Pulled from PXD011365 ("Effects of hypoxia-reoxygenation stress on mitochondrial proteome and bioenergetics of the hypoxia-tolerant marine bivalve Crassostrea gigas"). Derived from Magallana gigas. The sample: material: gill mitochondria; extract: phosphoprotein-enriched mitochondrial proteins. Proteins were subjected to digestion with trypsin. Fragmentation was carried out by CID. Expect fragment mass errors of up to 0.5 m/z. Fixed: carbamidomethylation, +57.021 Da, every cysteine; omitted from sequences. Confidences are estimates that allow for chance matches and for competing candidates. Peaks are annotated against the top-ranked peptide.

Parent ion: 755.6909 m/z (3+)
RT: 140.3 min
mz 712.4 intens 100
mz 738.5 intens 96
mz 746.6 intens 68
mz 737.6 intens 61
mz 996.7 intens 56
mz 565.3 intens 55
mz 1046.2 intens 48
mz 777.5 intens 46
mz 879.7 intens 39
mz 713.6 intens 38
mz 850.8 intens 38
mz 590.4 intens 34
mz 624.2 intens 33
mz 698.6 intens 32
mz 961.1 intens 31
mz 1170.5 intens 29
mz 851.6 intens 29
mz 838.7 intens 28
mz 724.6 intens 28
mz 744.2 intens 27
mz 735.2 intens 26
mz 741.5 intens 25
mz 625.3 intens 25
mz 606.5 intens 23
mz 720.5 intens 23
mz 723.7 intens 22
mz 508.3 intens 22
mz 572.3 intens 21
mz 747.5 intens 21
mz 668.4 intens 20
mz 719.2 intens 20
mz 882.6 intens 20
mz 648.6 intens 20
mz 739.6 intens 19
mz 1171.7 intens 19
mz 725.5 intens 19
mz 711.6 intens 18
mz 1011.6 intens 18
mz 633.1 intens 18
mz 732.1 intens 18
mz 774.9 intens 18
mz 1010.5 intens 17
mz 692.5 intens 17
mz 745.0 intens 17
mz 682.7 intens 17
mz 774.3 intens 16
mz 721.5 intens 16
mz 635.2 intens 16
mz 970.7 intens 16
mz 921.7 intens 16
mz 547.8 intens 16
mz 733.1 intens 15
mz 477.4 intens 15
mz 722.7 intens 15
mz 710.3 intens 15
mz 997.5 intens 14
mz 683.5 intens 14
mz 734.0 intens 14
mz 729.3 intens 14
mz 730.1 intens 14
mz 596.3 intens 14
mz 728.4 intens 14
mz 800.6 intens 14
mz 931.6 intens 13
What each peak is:
ion	m/z
y4	508.3
y5	565.3
y6	712.4
y8	882.6
y15++	838.7
b5	477.4
b6	590.4
b9	931.6
b10++	547.8
b13++	692.5
b15++	777.5
b16++	850.8
b17++	879.7
b18++	961.1
b19++	996.7
b20++	1046.2
b6-H2O	572.3
Plausible peptides:
1. CSATGININYSDSGLFGYAVR: 90%
Mods: only the fixed ones
Calculated monoisotopic mass: 2264.0532 Da
Precursor error: -1.0 ppm
Share of listed intensity explained: 35%
Bond coverage: 11 of 20
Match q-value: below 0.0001
Residues the ladder does not order: C1-G5, N7-N9, S11-S13, G14-L15